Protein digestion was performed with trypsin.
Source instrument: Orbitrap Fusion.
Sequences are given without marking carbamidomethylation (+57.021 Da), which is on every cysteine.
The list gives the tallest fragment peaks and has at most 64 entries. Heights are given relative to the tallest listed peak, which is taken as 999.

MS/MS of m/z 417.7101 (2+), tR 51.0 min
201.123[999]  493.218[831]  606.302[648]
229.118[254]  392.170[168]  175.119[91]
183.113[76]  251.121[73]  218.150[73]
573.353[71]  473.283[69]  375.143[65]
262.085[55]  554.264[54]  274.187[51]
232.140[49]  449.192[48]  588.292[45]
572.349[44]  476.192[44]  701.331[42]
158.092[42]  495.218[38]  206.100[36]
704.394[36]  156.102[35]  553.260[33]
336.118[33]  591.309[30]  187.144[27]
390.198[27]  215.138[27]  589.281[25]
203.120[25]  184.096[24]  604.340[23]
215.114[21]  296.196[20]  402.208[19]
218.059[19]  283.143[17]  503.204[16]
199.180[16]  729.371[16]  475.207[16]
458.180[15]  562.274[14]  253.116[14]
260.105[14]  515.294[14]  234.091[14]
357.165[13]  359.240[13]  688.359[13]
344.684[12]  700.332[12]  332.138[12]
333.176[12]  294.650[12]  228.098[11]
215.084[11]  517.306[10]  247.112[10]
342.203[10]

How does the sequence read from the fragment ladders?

The precursor, m/z 417.7101 with charge state 2+, has neutral mass 833.406 Da.

Here is the y series, read from the C-terminus and starting from water plus a proton (19.018):
y1 175.119: +156.101 = R
y2 232.140: +57.021 = G
y3 392.170: +160.030 = C(+57.02)
y4 493.218: +101.048 = T
y5 606.302: +113.084 = L/I
Step from the final y ion to the whole peptide (MH+): 228.11 = a gap consistent with D + L/I, or E + V, or M + P

b ions read from the N-terminal end; the starting point is a proton (1.007):
b2 229.118: +228.111 = a gap consistent with D + L/I, or E + V, or M + P
b3 342.203: +113.085 = L/I

These singly charged ions give only part of the sequence: (228.111 Da)LTCGR. L = Leu or Ile.

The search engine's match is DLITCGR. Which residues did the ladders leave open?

228.111 = DL (calculated 228.111)
Its calculated mass is 833.407 Da, and the precursor gives 833.406.

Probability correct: 0.99
Assignments: y(1) at 175.119, y(2) at 232.140, y(3) at 392.170, y(4) at 493.218, y(4) 2+ at 247.112, y(5) at 606.302, b(2) at 229.118, b(3) at 342.203, y(1)-NH3 at 158.092, y(2)-NH3 at 215.114, y(3)-NH3 at 375.143, y(4)-H2O at 475.207, y(4)-NH3 at 476.192, y(5)-H2O at 588.292, y(5)-NH3 at 589.281, y(5)-H2O 2+ at 294.650, a(2) at 201.123, internal IT-CO at 187.144, internal IT at 215.138, internal CG at 218.059, internal TC-CO at 234.091, internal TC at 262.085
Probably mixed in: MFYGDAK (2+, m/z 416.19): y(2) at 218.150, y(3) at 333.176, y(4) at 390.198, y(5) at 553.260, y(6) at 700.332